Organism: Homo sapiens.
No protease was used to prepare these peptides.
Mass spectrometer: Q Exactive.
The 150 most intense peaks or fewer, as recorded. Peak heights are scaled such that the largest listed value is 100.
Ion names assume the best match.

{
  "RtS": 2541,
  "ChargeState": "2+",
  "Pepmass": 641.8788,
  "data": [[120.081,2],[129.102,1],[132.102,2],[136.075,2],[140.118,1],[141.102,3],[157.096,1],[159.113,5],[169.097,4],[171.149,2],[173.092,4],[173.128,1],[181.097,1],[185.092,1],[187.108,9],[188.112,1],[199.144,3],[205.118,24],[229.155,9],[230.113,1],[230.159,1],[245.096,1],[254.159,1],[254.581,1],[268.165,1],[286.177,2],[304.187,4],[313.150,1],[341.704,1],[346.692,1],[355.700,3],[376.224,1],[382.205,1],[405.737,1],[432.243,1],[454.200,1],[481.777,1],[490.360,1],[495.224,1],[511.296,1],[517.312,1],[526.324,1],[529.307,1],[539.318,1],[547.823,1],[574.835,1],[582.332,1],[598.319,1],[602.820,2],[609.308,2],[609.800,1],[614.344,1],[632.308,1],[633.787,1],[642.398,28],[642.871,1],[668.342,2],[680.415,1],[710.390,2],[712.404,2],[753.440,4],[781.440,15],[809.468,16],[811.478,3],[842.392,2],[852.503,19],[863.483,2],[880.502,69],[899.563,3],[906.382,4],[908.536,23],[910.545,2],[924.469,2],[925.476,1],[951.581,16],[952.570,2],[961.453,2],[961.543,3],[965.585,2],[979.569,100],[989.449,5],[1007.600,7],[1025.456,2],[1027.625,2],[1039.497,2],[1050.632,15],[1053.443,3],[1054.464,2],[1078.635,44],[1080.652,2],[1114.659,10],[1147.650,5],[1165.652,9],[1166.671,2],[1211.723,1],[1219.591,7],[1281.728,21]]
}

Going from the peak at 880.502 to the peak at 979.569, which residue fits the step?
A residue mass of 99.068, that of valine (V), matches the observed gap of 99.067.

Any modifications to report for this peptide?
No reportable modification.

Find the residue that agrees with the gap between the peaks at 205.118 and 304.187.
The gap comes to 99.069. The residue that fits is valine (V), residue mass 99.068.

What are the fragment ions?
| m/z | ion |
|---|---|
| 205.118 | y2 +SV |
| 304.187 | y3 +V |
| 899.563 | y8 |
| 1027.625 | y9 +Q |
| 1114.659 | y10 +S |
| 1211.723 | y11 +P |
| 169.097 | b2 +AP |
| 668.342 | b6 |
| 781.440 | b7 +L |
| 880.502 | b8 +V |
| 979.569 | b9 +V |
| 1078.635 | b10 +V |
| 1165.652 | b11 +S |
| 187.108 | y2-18 |
| 286.177 | y3-18 |
| 495.224 | b5-17 |
| 863.483 | b8-17 |
| 432.243 | b8-17^2+ |
| 961.543 | b9-18 |
| 481.777 | b9-17^2+ |
| 1147.650 | b11-18 |
| 141.102 | a2 |
| 753.440 | a7 |
| 852.503 | a8 |
| 157.096 | internal-PS-28 |
| 171.149 | internal-VV-28 |
| 185.092 | internal-PS |
| 199.144 | internal-VV |
| 313.150 | internal-PSQ |
| 710.390 | internal-PSQQRL |
| 188.112 | y2-18 isotope |

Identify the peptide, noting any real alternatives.
1. APSQQRLVVVSV (confident)

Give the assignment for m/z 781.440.
Identity of m/z 781.440: b7 - the first 7 residues (APSQQRL), charge 1+.

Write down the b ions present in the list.
b2, b6, b7, b8, b9, b10 and b11.